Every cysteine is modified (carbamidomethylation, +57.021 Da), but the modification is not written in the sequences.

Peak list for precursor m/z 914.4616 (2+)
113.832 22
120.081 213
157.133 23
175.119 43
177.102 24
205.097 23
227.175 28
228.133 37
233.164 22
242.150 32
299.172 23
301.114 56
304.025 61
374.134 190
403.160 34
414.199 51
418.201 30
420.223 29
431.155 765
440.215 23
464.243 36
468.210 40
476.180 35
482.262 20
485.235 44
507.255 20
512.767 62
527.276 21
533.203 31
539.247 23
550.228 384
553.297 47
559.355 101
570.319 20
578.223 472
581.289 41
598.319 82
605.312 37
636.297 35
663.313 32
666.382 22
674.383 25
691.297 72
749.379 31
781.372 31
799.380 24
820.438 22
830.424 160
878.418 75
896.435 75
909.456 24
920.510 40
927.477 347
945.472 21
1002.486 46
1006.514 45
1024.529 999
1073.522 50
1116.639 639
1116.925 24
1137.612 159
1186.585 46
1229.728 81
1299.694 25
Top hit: [Gln->pyro-Glu]-QDFGFILPPPQSELEK, 0.99
Calculated mass: 1826.9091 Da; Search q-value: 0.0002; From protein: Truncated flagellin modification protein (pseA, A0AAI8QFV6); Species: Helicobacter cinaedi
Marked peaks:
120.081,immonium F
177.102,int. FG-CO
205.097,int. FG
227.175,int. IL
374.134,b3
403.160,a4
420.223,int. PPPQ
431.155,b4
464.243,y8(2+)
507.255,int. PPPQS
512.767,y9(2+)
539.247,int. PPQSE
550.228,a5
578.223,b5
605.312,y5
636.297,int. PPPQSE
830.424,y7
927.477,y8
1006.514,y9-H2O
1024.529,y9
1137.612,y10
Probably mixed in: AIGENLIPVFVDTGLLR, charge 2, m/z 914.02; its peaks: y1 175.119, b3 242.150, b5 485.235, y5 559.355, b6 598.319, y6 674.383, y10 1116.639, y11 1229.728

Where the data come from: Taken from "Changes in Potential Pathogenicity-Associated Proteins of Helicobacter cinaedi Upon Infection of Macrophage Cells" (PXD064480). The sample was prepared from Helicobacter cinaedi CCUG 18818 = ATCC BAA-847. Experimental condition: strain: ATCC BAA-847. The proteins were cleaved with trypsin. For these measurements the instrument was Q Exactive HF.